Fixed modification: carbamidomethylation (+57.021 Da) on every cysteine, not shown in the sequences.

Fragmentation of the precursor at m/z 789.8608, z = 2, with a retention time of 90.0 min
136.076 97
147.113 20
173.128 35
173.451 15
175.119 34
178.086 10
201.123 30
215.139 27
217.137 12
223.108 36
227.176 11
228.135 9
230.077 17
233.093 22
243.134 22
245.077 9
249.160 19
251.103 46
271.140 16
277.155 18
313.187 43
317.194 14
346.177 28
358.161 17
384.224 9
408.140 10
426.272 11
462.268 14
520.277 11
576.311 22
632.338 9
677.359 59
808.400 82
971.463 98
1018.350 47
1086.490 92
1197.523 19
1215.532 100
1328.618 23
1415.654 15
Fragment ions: 136.076 = imm. Y, 173.128 = SI-28 internal, 175.119 = y1, 201.123 = SI internal, 215.139 = IE-28 internal, 223.108 = a2, 233.093 = b2-18, 243.134 = IE internal, 245.077 = ED internal, 251.103 = b2, 346.177 = b3-18, 358.161 = IED internal, 408.140 = EDY internal, 462.268 = y4, 576.311 = y5, 677.359 = y6, 808.400 = y7, 971.463 = y8, 1086.490 = y9, 1197.523 = y10-18, 1215.532 = y10, 1328.618 = y11, 1415.654 = y12
Best match: YSIEDYMTNSSLR (secure)
Modified residues: none
Elemental formula: C67H103N17O25S
Share of listed intensity explained: 76%
Bonds covered: 10 of 12
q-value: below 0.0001
Protein: Divergent AAA domain protein (HMPREF0397_1931, D5RFE6)
Location: 430-442
Protein's organism: Fusobacterium nucleatum
Precursor neutral mass: 1577.707 Da
Order not shown by the fragments: S10-L12

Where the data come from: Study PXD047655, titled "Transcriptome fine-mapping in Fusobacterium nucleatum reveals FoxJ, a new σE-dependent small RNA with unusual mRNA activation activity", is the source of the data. Organism(s): Fusobacterium nucleatum subsp. nucleatum ATCC 23726. Experimental condition: strain: ATCC 23726; material: cells; genome: NZ_CP028109.1. The peptides result from digestion with trypsin. The spectra come from Orbitrap Fusion, and fragmentation was by HCD.